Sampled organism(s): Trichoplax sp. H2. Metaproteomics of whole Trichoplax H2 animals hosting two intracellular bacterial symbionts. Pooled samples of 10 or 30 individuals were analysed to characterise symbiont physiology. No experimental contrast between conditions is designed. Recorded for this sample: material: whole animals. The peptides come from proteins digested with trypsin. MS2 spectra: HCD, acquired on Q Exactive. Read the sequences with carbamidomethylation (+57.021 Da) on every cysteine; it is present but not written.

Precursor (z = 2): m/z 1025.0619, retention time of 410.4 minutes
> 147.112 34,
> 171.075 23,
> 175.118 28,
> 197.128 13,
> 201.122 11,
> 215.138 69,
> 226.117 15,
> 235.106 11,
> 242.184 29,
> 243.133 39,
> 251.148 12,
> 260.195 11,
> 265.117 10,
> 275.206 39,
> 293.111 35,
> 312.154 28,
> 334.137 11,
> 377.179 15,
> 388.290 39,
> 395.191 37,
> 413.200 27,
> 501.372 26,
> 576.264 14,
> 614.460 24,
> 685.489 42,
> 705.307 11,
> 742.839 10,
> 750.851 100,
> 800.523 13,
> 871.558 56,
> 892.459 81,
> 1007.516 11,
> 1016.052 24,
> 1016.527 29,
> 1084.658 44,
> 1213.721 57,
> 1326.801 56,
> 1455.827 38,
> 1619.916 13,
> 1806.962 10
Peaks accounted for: 147.112 y1, 275.206 y2, 388.290 y3, 501.372 y4, 614.460 y5, 685.489 y6, 800.523 y7, 871.558 y8, 1084.658 y10, 1213.721 y11, 1326.801 y12, 1455.827 y13, 1806.962 y16, 243.133 b2, 312.154 b3-H2O, 413.200 b4-H2O, 576.264 b5-H2O, 705.307 b6-H2O, 215.138 a2, 1016.052 parent-H2O^2, 1016.527 parent-NH3^2, 201.122 LS internal, 242.184 LK internal, 265.117 TY internal, 293.111 YE internal
Peptide call: ELSTYELENVADALILKK (prob. 99%)
Modified residues: none; Theoretical neutral mass: 2048.1041 Da; Intensity explained: 67%; Source protein: Cyclic nucleotide-binding domain-containing protein (TRIADDRAFT_28339, B3S3K3); Order taken from the database: E1-L2, S3-Y5, N9-V10